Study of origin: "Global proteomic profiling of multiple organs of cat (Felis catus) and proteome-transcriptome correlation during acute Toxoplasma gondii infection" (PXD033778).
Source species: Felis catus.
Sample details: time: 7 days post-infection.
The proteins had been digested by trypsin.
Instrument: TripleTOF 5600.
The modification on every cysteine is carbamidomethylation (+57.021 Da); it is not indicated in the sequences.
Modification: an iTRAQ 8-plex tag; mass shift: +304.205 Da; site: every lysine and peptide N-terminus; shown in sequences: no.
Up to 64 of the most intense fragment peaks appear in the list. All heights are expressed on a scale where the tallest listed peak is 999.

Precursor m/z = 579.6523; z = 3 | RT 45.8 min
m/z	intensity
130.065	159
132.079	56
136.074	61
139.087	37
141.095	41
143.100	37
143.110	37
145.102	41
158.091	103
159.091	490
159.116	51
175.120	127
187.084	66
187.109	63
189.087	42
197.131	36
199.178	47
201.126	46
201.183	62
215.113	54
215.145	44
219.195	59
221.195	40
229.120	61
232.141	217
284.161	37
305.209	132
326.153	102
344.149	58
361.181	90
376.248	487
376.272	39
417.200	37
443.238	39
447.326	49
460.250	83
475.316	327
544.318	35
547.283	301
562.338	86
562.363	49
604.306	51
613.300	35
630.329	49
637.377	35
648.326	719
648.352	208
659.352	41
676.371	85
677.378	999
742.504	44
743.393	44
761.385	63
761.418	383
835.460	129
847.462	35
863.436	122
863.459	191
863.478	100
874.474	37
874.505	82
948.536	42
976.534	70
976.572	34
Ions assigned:
- 175.120: y1 +R
- 232.141: y2 +G
- 361.181: y3 +E
- 460.250: y4 +V
- 547.283: y5 +S
- 648.326: y6 +T
- 761.418: y7 +I
- 874.505: y8 +L
- 376.248: b1 +A
- 475.316: b2 +V
- 677.378: b4 +SD
- 863.459: b5 +W
- 976.534: b6 +L
- 158.091: y1-NH3
- 215.113: y2-NH3
- 630.329: y6-H2O
- 743.393: y7-H2O
- 447.326: a2
- 835.460: a5
- 187.109: int VS
- 189.087: int TS
- 229.120: int VE
- 417.200: int TSVE
- 159.091: W immonium
Peptide candidates:
- AVSDWLITSVEGR [99%]
Mods: only the fixed ones
Precursor mass error: -3.5 ppm
Share of listed intensity explained: 68%
Cleavages seen: 11 of 12
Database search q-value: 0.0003
Source protein: Nicalin (NCLN, A0ABI8ARF0)
Taxon: Felis catus
Order taken from the database: S3-D4